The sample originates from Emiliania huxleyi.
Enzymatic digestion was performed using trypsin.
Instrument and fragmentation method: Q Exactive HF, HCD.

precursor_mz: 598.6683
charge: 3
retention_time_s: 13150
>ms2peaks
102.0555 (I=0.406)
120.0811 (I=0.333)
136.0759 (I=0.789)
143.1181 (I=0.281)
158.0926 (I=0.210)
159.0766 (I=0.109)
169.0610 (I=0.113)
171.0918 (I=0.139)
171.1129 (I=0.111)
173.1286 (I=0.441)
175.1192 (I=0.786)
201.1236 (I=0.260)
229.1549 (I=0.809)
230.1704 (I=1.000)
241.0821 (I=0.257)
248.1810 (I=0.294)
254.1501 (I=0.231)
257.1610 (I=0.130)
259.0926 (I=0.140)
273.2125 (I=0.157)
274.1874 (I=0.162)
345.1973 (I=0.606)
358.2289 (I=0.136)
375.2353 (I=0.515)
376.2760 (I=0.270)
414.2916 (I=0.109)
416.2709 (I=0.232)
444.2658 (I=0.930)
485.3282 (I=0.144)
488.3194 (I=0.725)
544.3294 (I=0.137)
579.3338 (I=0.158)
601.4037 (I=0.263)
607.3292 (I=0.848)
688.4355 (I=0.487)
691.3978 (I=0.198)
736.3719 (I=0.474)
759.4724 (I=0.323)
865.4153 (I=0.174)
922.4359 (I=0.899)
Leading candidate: [TMT6plex]-DVYEEGLASLLTVR (99%)
Theoretical neutral mass: 1792.9774 Da
Bond coverage: 13 of 13
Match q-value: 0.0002
Source protein: Suppressor of forked domain-containing protein (EHUX00137_LOCUS27434, A0A7S3SWE3)
Stretches of unproven order: none
Labelled peaks: y1 = 175.1192; y2 = 274.1874; y3 = 375.2353; y4 = 488.3194; y5 = 601.4037; y6 = 688.4355; y7 = 759.4724; b1 = 345.1973; b2 = 444.2658; b3 = 607.3292; b4 = 736.3719; b5 = 865.4153; b6 = 922.4359; y1-17 = 158.0926; y2-17 = 257.1610; a2 = 416.2709; a3 = 579.3338; internal-GL-28 = 143.1181; internal-AS = 159.0766; internal-GL = 171.1129; internal-SL-28 = 173.1286; internal-SL = 201.1236; internal-EE-18 = 241.0821; internal-EE = 259.0926; immonium E = 102.0555; immonium Y = 136.0759; cleaved tag = 230.1704